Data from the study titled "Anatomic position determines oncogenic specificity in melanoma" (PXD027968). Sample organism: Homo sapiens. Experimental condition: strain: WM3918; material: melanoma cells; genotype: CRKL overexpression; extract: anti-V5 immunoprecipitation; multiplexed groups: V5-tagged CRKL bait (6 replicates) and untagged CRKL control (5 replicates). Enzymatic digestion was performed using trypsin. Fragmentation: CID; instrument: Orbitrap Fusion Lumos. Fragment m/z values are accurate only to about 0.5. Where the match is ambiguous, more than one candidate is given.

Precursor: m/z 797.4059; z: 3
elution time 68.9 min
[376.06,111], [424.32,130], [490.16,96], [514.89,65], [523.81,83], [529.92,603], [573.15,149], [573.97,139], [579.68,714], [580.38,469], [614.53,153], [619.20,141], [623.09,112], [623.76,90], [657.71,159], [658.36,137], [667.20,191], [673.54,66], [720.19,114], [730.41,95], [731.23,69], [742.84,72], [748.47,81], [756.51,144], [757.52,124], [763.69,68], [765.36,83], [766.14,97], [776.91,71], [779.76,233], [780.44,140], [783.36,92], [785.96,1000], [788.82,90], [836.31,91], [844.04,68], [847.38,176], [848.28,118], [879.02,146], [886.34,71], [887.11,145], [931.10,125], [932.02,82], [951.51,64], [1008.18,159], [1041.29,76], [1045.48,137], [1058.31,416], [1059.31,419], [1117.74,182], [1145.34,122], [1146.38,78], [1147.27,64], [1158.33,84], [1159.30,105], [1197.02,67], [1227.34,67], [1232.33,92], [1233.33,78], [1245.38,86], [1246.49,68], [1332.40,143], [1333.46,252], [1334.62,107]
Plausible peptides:
- (tmt)-N(deam)GNTNSLNLSSPNPMENK(tmt) (prob. 65%)
- (tmt)-NGNTN(deam)SLNLSSPNPMENK(tmt) (prob. 20%)
- (tmt)-NGN(deam)TNSLNLSSPNPMENK(tmt) (prob. 10%)
The site of the modification is ambiguous.
Protein match: Trinucleotide repeat-containing gene 6B protein (TNRC6B, Q9UPQ9); Taxon: Homo sapiens; Neutral mass: 2389.196 Da
Assigned peaks (best match): 376.06 is y1; 490.16 is y2; 619.20 is y3; 847.38 is y5; 424.32 is y5 2+; 1058.31 is y7; 529.92 is y7 2+; 1145.34 is y8; 573.15 is y8 2+; 1232.33 is y9; 673.54 is y10 2+; 730.41 is y11 2+; 1045.48 is b8; 1158.33 is b9; 579.68 is b9 2+; 1245.38 is b10; 623.09 is b10 2+; 1332.40 is b11; 667.20 is b11 2+; 886.34 is b15 2+; 1008.18 is b17 2+; 1041.29 is y7-NH3; 1227.34 is b10-H2O; 657.71 is b11-H2O 2+; 848.28 is y5 isotope; 1146.38 is y8 isotope; 1233.33 is y9 isotope; 1246.49 is b10 isotope